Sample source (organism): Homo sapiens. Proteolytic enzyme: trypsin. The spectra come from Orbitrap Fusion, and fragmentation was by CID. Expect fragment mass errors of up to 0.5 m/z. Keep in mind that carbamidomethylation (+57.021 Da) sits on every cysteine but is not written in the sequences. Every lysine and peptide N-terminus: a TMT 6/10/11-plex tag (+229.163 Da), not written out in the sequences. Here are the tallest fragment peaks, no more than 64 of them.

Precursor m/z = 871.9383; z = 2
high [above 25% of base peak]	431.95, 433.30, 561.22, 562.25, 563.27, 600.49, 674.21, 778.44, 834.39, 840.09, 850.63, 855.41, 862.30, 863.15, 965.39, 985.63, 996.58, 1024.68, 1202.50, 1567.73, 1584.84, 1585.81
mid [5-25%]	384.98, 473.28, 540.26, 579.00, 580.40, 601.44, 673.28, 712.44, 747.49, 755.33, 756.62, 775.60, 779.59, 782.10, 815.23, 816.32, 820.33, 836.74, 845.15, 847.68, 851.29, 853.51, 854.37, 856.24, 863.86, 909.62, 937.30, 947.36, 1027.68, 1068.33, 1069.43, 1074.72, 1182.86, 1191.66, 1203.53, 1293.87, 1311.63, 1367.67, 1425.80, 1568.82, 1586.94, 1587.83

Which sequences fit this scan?
#1 SDEGESMPTFGK (prob. 99%)

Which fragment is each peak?
433.30 (y2) | 561.22 (b3) | 563.27 (y8^2) | 580.40 (y3) | 778.44 (y5) | 779.59 (y5 M+1) | 816.32 (b6-18) | 834.39 (b6) | 863.15 (precursor-18^2) | 909.62 (y6) | 947.36 (b7-18) | 965.39 (b7) | 996.58 (y7) | 1311.63 (y10) | 1367.67 (b11)

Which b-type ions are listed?
b3, b6, b7 and b11.

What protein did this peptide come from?
Cell surface hyaluronidase CEMIP2 (CEMIP2, Q9UHN6), residues 208 to 219.

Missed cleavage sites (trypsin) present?
No missed sites.

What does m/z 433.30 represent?
The signal at m/z 433.30 corresponds to y2, namely the last 2 residues (GK), charge 1+.